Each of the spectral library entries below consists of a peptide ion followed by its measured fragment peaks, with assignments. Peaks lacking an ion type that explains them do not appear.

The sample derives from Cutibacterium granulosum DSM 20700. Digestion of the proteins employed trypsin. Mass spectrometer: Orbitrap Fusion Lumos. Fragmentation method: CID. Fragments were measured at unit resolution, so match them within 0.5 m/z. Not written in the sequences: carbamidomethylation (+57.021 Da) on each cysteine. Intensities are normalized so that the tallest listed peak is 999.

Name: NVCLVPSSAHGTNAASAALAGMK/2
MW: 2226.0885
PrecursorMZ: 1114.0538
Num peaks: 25
335.18 38 y3+
374.10 76 b3+
487.31 81 b4+
519.32 38 y5+
569.20 83 b5-NH3+
586.31 110 b5+
590.31 46 y6+
655.25 34 a6+
819.42 38 y9+
821.68 115 y18++
928.50 78 b9+
1007.71 67 y21++
1065.47 93 b10+
1105.21 70 precursor-H2O++
1162.67 169 y13+
1163.55 58 y13+ iso1
1299.88 146 y14+
1300.79 50 y14+ iso1
1370.85 62 y15+
1479.84 41 b15+
1623.85 80 y18-H2O+
1641.93 999 y18+
1642.91 452 y18+ iso1
1740.89 43 y19+
1893.06 38 b20+
Estimated confidence: 0.99

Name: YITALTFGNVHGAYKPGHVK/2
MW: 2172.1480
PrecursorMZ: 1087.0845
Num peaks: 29
519.32 168 y5-H2O+
537.37 999 y5+
538.23 335 y5+ iso1
665.50 198 y6+
806.65 160 y15++
810.50 176 b7+
828.49 257 y7+
829.46 149 y7+ iso1
956.59 590 y9+
957.59 454 y9+ iso1
964.84 257 b18++
1014.31 322 b19++
1078.50 413 precursor-H2O++
1093.71 489 y10+
1094.62 297 y10+ iso1
1192.76 207 y11+
1217.75 436 b11+
1218.68 299 b11+ iso1
1274.78 143 b12+
1345.80 197 b13+
1346.79 312 y13-NH3+
1363.84 451 y13+
1364.83 423 y13+ iso1
1508.90 259 b14+
1510.92 386 y14+
1511.93 265 y14+ iso1
1611.92 257 y15+
1636.95 614 b15+
1638.02 688 b15+ iso1
Estimated confidence: 0.99

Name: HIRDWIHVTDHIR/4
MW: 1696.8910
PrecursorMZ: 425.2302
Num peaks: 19
175.05 272 y1+
251.14 152 b2+
261.67 108 b4++
288.28 159 y2+
370.80 415 y6++
387.11 205 b9+++ or y9-H2O+++
390.25 108 b3-NH3+
407.18 111 b3+
408.23 127 y3-NH3+
411.26 181 b6++
479.84 999 b7++
529.53 180 b8++
540.39 553 y4+
541.24 169 y4+ iso1
623.39 147 y5-H2O+
641.34 690 y5+
642.38 169 y5+ iso1
740.42 122 y6+
821.45 204 b6+
Estimated confidence: 0.99